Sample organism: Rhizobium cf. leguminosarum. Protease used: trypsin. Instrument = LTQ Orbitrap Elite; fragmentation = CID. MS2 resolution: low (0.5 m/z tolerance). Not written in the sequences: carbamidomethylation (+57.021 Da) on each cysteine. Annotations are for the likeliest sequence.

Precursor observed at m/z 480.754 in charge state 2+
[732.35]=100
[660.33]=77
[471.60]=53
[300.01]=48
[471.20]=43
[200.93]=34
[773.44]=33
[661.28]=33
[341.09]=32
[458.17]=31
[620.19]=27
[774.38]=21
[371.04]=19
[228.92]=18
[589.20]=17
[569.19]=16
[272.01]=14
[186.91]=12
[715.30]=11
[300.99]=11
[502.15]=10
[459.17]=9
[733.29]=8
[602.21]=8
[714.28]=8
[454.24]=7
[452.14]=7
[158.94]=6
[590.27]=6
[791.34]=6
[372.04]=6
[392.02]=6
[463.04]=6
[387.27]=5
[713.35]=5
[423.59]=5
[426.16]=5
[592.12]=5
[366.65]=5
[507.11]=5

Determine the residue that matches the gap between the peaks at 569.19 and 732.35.
The separation is 163.16, consistent with tyrosine (Y) at residue mass 163.06.

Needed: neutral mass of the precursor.
Evaluating 2 × (m/z − 1.00728) gives 959.493 Da.

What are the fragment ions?
341.09 y3 +PPK | 454.24 y4 +L | 569.19 y5 +D | 732.35 y6 +Y | 366.65 y6^2 | 228.92 b2 +DL | 392.02 b3 +Y | 507.11 b4 +D | 620.19 b5 +L | 714.28 y6-18 | 715.30 y6-17 | 602.21 b5-18 | 200.93 a2 | 592.12 a5 | 471.60 precursor-18^2 | 733.29 y6 isotope

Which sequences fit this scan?
#1 DLYDLPPK, 99%

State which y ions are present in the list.
y3, y4, y5 and y6.

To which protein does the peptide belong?
Glutamine synthetase (glnA, P09826, Rhizobium leguminosarum), residues 396 to 403; the same sequence is also encoded elsewhere (other genes: 1).

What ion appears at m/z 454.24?
mz=454.24; ion=y4; description=the last 4 residues (LPPK), charge 1+